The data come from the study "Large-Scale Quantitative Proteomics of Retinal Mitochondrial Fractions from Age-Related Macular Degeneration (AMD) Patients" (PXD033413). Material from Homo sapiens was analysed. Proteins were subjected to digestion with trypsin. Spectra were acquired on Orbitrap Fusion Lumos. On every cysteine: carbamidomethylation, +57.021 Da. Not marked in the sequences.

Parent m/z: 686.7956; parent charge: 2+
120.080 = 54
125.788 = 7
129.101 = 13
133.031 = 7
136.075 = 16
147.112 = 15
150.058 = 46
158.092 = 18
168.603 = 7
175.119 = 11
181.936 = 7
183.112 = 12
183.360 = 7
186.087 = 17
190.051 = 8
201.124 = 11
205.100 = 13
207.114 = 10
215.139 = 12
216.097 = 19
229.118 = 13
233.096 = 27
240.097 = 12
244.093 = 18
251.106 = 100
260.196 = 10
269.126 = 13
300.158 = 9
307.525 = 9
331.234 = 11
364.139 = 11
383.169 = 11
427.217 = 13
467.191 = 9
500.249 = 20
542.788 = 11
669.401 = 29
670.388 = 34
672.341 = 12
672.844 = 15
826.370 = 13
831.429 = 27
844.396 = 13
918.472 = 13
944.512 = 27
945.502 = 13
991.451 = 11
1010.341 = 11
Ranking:
1) NATNVEQSFMTM, near certain, 99%
Mods: none | Theoretical neutral mass: 1371.5799 Da | Intensity explained: 48% | Bonds covered: 6 of 11 | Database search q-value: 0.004 | From protein: Ras-related protein Rab-1A (RAB1A, P62820) | Residues: 157-168 | Species: Homo sapiens | Peptide ends: one end was not made by the enzyme | Order not shown by the fragments: N1-A2, T3-V5, E6-S8
Matched peaks:
F immonium: 120.080
y1: 150.058
a2: 158.092
b2: 186.087
int. VE-CO: 201.124
int. TN: 216.097
int. VE: 229.118
y2-H2O: 233.096
y2: 251.106
b3-H2O: 269.126
y3-H2O: 364.139
b4-H2O: 383.169
b5: 500.249
b8-H2O: 826.370
b8: 844.396
b9: 991.451